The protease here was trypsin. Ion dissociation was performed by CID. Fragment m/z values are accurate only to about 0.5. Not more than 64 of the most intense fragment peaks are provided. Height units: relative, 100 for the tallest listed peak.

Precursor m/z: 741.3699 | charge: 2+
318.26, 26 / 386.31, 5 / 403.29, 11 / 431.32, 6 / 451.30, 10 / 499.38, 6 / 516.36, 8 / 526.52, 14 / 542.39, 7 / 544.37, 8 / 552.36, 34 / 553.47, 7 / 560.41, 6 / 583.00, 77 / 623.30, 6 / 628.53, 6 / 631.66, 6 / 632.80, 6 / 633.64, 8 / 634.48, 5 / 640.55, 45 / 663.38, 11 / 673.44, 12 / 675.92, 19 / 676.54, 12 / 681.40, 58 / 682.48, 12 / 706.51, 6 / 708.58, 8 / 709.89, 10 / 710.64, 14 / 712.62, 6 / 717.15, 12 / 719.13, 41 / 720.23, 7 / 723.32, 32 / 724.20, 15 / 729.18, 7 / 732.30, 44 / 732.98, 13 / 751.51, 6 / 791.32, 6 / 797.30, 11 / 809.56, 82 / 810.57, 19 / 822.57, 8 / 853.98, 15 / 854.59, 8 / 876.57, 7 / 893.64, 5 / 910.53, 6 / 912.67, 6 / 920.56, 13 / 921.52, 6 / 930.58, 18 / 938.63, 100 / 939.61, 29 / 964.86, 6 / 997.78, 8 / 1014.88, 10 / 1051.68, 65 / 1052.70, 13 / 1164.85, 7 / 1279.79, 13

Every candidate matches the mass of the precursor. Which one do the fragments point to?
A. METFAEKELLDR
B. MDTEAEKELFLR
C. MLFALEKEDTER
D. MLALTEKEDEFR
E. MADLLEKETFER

Answer: E

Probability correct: 99%
Labelled peaks:
b3	318.26
a4	403.29
b4	431.32
y3	451.30
a5	516.36
y8^2 or b5-H2O	526.52
b5	544.37
y4	552.36
y4+i	553.47
y9^2	583.00
y10^2	640.55
y5-H2O	663.38
b6	673.44
y11^2	675.92
y5	681.40
y5+i	682.48
p-H2O^2	732.30
y6	809.56
y6+i	810.57
b8-H2O	912.67
y7-H2O	920.56
b8	930.58
y7	938.63
y7+i	939.61
y8	1051.68
y8+i	1052.70
y9	1164.85
y10	1279.79